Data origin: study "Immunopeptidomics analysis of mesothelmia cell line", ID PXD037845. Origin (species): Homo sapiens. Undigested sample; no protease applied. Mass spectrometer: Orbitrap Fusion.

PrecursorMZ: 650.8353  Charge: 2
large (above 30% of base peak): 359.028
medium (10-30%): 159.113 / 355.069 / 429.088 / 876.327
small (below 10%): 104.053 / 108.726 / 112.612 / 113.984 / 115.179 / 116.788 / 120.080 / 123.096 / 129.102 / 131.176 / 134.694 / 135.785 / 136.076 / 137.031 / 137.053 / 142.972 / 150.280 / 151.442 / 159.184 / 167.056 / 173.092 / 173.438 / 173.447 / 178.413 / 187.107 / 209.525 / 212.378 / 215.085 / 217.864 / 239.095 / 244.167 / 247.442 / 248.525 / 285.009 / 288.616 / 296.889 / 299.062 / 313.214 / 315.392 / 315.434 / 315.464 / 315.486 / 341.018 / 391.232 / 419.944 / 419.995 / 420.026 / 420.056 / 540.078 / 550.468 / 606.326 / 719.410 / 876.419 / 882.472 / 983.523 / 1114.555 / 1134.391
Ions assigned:
y2: 244.17
y3: 391.23
y5: 606.33
y6: 719.41
y7: 882.47
y8: 983.52
y9: 1114.56
b2: 187.11
y1-H2O: 129.10
a2: 159.11
immonium M: 104.05
immonium F: 120.08
immonium Y: 136.08
Sequences that fit: {"SVMTYLSQFPK": 0.99}
Modifications: none | Calculated mass: 1299.6533 Da | Intensity explained: 22% | Backbone bonds with an ion: 7 of 10 | Neutral mass: 1299.656 Da